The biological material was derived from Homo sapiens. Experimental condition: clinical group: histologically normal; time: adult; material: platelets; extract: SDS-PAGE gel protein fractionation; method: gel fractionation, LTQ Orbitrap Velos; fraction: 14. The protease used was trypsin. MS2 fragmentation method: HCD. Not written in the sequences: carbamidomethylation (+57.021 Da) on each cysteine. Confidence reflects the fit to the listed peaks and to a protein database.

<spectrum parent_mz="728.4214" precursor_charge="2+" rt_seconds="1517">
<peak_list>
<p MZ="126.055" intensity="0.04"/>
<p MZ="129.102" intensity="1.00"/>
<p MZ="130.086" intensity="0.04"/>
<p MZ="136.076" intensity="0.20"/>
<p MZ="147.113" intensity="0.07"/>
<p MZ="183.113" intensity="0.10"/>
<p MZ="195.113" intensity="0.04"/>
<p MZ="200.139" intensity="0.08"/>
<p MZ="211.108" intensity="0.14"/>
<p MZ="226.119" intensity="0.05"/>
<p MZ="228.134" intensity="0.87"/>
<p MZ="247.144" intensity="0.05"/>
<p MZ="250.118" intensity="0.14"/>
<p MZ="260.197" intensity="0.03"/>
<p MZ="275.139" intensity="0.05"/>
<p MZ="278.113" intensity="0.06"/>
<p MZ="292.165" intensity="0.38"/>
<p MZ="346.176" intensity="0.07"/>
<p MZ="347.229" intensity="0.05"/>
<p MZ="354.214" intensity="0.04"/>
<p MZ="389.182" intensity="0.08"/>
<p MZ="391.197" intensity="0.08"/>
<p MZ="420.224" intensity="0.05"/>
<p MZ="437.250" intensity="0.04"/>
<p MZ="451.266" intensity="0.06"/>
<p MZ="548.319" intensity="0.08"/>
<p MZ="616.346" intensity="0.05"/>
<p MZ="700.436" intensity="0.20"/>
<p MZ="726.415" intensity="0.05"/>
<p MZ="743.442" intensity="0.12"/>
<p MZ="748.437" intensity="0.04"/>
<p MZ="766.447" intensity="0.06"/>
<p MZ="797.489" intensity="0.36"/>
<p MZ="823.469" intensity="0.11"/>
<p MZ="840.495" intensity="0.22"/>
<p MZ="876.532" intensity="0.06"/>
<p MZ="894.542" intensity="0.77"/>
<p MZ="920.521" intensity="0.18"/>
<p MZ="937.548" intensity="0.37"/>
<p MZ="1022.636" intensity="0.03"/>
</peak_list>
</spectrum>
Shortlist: {"LNYKPPPQK(carb)SLK": 0.55, "(carb)-LNYKPPPQKSLK": 0.45}
Protein match: Rho GDP-dissociation inhibitor 2 (ARHGDIB, P52566)
Peak annotations, taking the likeliest candidate:
  147.11 y1
  260.20 y2
  347.23 y3
  743.44 y6
  840.50 y7
  937.55 y8
  228.13 b2
  391.20 b3
  616.35 b5
  129.10 y1-H2O
  130.09 y1-NH3
  726.42 y6-NH3
  823.47 y7-NH3
  920.52 y8-NH3
  211.11 b2-NH3
  200.14 a2
  195.11 int. PP
  226.12 int. PQ
  250.12 int. NY-CO
  278.11 int. NY
  292.17 int. YK
  420.22 int. PPPQ
  136.08 immonium Y